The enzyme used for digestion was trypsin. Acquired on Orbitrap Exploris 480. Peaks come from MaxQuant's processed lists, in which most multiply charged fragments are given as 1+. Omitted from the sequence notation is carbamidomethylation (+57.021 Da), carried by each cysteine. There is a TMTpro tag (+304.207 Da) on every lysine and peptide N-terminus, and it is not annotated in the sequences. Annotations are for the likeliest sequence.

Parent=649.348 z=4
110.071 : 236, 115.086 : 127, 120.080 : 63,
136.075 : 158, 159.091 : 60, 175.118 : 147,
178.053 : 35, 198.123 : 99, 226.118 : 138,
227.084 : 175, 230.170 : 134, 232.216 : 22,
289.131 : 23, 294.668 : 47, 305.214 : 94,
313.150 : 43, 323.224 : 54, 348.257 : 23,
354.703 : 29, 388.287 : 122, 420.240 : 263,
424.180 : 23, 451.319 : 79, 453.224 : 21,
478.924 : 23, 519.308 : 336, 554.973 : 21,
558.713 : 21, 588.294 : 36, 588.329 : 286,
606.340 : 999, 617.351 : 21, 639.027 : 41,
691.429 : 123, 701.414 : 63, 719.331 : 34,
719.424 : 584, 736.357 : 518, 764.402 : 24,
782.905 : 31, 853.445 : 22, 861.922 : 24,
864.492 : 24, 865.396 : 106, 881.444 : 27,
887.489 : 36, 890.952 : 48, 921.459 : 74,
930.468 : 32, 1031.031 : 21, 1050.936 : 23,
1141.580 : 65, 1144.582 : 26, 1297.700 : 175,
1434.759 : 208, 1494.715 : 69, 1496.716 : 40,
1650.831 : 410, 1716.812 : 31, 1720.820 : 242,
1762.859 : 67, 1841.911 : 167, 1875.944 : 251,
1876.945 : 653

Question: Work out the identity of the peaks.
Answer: 606.34 [b3] | 719.42 [b4] | 736.36 [y5] | 1650.83 [y10] | 519.31 [b2] | 588.33 [b3-H2O] | 420.24 [b1] | 1875.94 [y12] | 110.07 [imm H] | 1434.76 [y8] | 1297.70 [y7] | 175.12 [y1] | 226.12 [internal PQ] | 691.43 [a4] | 865.40 [y6] | 198.12 [internal PQ-CO] | 305.21 [cleaved tag] | 120.08 [imm F] | 701.41 [b4-H2O] | 159.09 [imm W] | 313.15 [internal PQS] | 719.33 [y5-NH3] | 881.44 [y11-NH3²⁺] | 478.92 [y8³⁺] | 289.13 [y2-NH3] | 453.22 [y3]

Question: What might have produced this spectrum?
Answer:
  DVSLPQSEHKEPWFMR - 0.99

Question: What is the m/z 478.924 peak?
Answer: That's y8³⁺ at m/z 478.924, in other words the last 8 residues (HKEPWFMR), charge 3+.